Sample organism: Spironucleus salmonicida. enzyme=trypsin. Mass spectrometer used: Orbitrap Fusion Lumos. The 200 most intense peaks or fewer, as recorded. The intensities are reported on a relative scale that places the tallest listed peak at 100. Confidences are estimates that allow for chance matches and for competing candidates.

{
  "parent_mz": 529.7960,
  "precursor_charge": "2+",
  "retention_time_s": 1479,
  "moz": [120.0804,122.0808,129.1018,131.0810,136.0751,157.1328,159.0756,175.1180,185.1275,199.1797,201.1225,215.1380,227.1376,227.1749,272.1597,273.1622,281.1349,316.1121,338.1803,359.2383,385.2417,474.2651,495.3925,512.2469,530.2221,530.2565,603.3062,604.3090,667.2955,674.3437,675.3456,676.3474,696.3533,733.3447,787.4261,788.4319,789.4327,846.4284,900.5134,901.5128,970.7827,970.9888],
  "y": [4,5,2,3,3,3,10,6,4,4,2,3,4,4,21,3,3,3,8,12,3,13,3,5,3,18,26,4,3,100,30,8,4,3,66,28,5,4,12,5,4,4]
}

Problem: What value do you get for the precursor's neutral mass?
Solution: Mass (neutral) 1057.577 Da, computed as (m/z − 1.00728) × 2.

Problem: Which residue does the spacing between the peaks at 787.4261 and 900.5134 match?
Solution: The gap comes to 113.0873. The residue that fits is leucine or isoleucine (L/I), residue mass 113.0841.

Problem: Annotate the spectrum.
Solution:
- a2, 131.0810
- int AL-CO, 157.1328
- b2, 159.0756
- y1, 175.1180
- int AL, 185.1275
- int LL-CO, 199.1797
- int LL, 227.1749
- b3, 272.1597
- b3 isotope, 273.1622
- int AED, 316.1121
- y3, 359.2383
- b4, 385.2417
- y4, 474.2651
- y5, 603.3062
- y5 isotope, 604.3090
- y6, 674.3437
- y6 isotope, 675.3456
- y6 2nd isotope, 676.3474
- y7, 787.4261
- y7 isotope, 788.4319
- y7 2nd isotope, 789.4327
- y8, 900.5134
- y8 isotope, 901.5128

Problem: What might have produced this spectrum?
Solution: SALLAEDAIR (99%)